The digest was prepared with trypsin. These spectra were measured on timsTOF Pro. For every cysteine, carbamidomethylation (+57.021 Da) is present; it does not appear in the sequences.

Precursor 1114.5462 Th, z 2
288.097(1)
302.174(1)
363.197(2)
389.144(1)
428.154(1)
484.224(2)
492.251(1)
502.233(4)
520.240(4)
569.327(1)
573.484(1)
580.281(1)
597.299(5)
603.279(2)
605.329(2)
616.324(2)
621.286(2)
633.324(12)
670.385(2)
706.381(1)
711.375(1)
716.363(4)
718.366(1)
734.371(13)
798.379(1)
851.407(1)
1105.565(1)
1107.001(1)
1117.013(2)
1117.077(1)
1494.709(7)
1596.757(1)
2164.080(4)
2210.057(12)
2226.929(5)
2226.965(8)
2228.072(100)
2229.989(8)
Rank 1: M(ox)GTTILTPTADGDLDIAYTSR, 90%
PTMs: oxidation on M1
Formula: C94H154N24O36S
Precursor error: +4.5 ppm
Explained intensity: 71%
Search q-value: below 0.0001
Protein: Zgc:153704 (LOC115154790, A0A673X1B2)
Residues: 102-122
Labelled peaks:
288.097(1) (b3-H2O)
302.174(1) (?)
363.197(2) (y3)
389.144(1) (b4-H2O)
428.154(1) (?)
484.224(2) (?)
492.251(1) (?)
502.233(4) (b5-H2O)
520.240(4) (b5)
569.327(1) (b6-CH4SO)
573.484(1) (?)
580.281(1) (?)
597.299(5) (y5)
603.279(2) (?)
605.329(2) (a6)
616.324(2) (?)
621.286(2) (?)
633.324(12) (b6)
670.385(2) (?)
706.381(1) (a7)
711.375(1) (?)
716.363(4) (b7-H2O)
718.366(1) (?)
734.371(13) (b7)
798.379(1) (y15^2+)
851.407(1) (?)
1105.565(1) (?)
1107.001(1) (?)
1117.013(2) (?)
1117.077(1) (?)
1494.709(7) (y14)
1596.757(1) (?)
2164.080(4) (?)
2210.057(12) (?)
2226.929(5) (?)
2226.965(8) (?)
2228.072(100) (precursor)
2229.989(8) (?)